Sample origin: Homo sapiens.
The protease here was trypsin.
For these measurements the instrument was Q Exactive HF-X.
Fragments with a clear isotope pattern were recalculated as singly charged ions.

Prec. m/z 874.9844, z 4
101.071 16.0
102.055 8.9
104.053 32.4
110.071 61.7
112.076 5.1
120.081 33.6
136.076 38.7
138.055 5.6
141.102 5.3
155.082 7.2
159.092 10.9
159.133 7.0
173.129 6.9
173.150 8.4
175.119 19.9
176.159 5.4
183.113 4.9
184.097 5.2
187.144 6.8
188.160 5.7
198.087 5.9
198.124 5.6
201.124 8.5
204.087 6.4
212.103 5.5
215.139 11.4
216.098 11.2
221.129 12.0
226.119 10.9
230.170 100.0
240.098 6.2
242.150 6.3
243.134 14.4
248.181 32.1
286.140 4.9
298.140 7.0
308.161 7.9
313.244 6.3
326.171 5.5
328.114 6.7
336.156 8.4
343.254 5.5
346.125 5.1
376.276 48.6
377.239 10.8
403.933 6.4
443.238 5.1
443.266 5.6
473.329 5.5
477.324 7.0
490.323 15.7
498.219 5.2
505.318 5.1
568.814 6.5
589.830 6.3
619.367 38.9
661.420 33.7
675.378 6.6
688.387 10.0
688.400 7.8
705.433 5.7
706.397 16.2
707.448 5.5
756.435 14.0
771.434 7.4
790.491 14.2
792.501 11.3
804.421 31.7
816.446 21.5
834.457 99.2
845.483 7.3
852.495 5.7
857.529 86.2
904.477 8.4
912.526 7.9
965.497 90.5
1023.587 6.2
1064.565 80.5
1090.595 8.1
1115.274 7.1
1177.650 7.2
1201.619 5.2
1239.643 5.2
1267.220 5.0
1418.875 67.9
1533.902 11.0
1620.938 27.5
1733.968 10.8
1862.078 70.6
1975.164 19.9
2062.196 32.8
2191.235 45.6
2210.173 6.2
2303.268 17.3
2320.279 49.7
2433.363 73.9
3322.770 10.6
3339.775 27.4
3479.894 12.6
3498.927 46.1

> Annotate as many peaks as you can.
376.276 is y1+ +K[TMT6plex]; 505.318 is y2+ +E; 661.420 is y3+ +R; 1418.875 is y8+; 1533.902 is y9+ +D; 1620.938 is y10+ +S; 1862.078 is y12+ +LQ; 1975.164 is y13+ +I; 2062.196 is y14+ +S; 2191.235 is y15+ +E; 2320.279 is y16+ +E; 2433.363 is y17+ +I; 377.239 is b1+ +[TMT6plex]-F; 490.323 is b2+ +L; 619.367 is b3+ +E; 706.397 is b4+ +S; 834.457 is b5+ +Q; 965.497 is b6+ +M; 1064.565 is b7+ +V; 1177.650 is b8+ +I; 2303.268 is y16-NH3+; 688.387 is b4-H2O+; 816.446 is b5-H2O+; 173.129 is int. SI-CO; 183.113 is int. SI-H2O; 187.144 is int. LT-CO; 198.087 is int. SQ-H2O; 201.124 is int. SI; 215.139 is int. LT; 216.098 is int. SQ; 242.150 is int. LQ; 243.134 is int. LE; 328.114 is int. EES-H2O; 346.125 is int. EES; 101.071 is immonium Q; 102.055 is immonium E; 104.053 is immonium M; 120.081 is immonium F; 230.170 is whole tag

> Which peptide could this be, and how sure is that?
[TMT6plex]-FLESQMVIEESILQSDK[TMT6plex]ALTDREK[TMT6plex] [confident]

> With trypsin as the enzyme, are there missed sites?
Cleavage was missed after K17 and R22, for a total of 2.